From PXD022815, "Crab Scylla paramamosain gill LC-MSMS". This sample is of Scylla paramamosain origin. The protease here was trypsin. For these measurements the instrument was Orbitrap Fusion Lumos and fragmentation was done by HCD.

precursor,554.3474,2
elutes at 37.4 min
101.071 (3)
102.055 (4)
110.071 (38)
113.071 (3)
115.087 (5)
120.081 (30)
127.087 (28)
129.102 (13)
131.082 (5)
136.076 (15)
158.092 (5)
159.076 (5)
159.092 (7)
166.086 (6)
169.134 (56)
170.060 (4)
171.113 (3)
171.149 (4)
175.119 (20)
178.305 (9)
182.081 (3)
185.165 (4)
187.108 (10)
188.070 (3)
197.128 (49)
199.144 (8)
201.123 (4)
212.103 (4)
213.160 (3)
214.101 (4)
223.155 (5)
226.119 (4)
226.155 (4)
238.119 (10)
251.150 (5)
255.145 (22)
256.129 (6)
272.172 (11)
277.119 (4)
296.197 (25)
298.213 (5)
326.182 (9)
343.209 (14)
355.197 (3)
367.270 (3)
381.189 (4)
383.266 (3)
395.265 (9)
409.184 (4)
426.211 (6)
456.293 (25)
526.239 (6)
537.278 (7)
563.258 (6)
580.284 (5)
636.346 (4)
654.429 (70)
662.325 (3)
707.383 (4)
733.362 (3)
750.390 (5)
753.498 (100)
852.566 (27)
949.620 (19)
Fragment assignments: 131.082 is a2; 158.092 is y1-NH3; 159.076 is b2; 169.134 is internal PV-CO; 171.149 is internal VV-CO; 175.119 is y1; 185.165 is internal VL-CO; 197.128 is internal PV; 199.144 is internal VV; 213.160 is internal VL; 238.119 is b3-H2O; 255.145 is y2-NH3; 256.129 is b3; 272.172 is y2; 296.197 is internal PVV; 298.213 is internal VVV; 326.182 is y3-NH3; 343.209 is y3; 355.197 is b4; 383.266 is internal VVLA; 395.265 is internal PVVV; 456.293 is y4; 654.429 is y6; 753.498 is y7; 852.566 is y8; 949.620 is y9
Candidate: GTPVVVVLAPR, confident, 99%
Modified residues: none
Molecular formula: C51H90N14O13
Error: -0.8 ppm
Backbone bonds with an ion: 8 of 10
Protein: phospholipase D (O3P69_012226, A0AAW0TD05)
Taxon: Scylla paramamosain
Neutral mass: 1106.680 Da